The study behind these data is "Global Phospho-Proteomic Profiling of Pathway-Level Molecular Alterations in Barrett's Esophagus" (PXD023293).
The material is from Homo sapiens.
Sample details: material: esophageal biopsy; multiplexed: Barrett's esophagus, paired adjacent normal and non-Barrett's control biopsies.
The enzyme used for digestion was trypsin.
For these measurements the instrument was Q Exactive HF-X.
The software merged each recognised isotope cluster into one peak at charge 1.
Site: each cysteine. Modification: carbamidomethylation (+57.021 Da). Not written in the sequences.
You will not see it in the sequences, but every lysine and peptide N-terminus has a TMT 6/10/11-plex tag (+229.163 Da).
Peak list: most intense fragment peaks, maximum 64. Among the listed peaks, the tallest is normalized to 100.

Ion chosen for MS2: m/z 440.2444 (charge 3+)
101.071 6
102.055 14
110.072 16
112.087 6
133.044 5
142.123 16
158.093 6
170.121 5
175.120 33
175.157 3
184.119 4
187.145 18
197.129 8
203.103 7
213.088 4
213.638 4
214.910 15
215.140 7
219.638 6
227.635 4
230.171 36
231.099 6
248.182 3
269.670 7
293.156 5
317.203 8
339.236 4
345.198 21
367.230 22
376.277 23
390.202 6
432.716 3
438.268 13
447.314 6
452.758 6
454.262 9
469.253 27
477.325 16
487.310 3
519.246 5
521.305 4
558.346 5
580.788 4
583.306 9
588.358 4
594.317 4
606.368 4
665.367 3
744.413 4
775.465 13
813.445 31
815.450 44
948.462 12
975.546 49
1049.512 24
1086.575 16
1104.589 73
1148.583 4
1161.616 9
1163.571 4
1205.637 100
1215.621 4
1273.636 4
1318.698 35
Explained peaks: y1 +K = 376.28, y2 +T = 477.33, y3 +E = 606.37, b1 +H = 367.23, b1(2+) = 184.12, b2 +A = 438.27, b2(2+) = 219.64, b3(2+) +M[Oxidation] = 293.16, y3-H2O = 588.36, b3-CH4SO = 521.31, a1 = 339.24, imm. Q = 101.07, imm. E = 102.06, imm. H = 110.07, intact tag = 230.17
Putative peptide: HAM[Oxidation]QETK
Conf.: fairly confident
PTMs: oxidation on M3 | Precursor error: -0.2 ppm | Explained intensity: 20% | Bonds covered: 6 of 6 | Observed mass: 1317.711 Da